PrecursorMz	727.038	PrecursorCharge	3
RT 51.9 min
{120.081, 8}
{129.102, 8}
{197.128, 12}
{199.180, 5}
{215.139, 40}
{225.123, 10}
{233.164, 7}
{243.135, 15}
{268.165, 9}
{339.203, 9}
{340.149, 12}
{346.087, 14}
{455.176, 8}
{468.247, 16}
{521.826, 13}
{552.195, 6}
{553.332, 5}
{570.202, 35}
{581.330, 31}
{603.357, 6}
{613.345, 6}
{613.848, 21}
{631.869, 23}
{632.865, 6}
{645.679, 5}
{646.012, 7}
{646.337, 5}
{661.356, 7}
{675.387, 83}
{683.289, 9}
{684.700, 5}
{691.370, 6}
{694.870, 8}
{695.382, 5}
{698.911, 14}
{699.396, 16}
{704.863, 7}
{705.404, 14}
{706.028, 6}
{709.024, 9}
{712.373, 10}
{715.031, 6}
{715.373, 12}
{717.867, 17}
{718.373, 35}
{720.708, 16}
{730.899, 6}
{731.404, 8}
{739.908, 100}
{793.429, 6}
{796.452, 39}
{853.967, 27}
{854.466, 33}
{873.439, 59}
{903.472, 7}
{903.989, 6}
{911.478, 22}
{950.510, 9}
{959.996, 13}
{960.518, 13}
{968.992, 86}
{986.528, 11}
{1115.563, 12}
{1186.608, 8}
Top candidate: EIDDDLESGYSWRVILLR (0.99)
Modifications: none
Explained intensity: 55%
Measured neutral mass: 2178.092 Da
Residues whose order the peaks leave open: E1-I2, S11-R18
Ion assignments:
a2	215.14
b2-18	225.12
b2	243.14
b3-18	340.15
internal DDD	346.09
b4-18	455.18
y8(2+)	521.83
b5-18	570.20
y9(2+)	603.36
y10(2+)	631.87
y11(2+)	675.39
b6-18	683.29
y12-18(2+)	730.90
y12-17(2+)	731.40
y12(2+)	739.91
y13(2+)	796.45
y14(2+)	853.97
y14(2+) 13C	854.47
y15(2+)	911.48
y16-18(2+)	960.00
y16(2+)	968.99

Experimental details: Recorded for this sample: run type: standard. Fragmentation technique: HCD. The peptides are synthetic standards.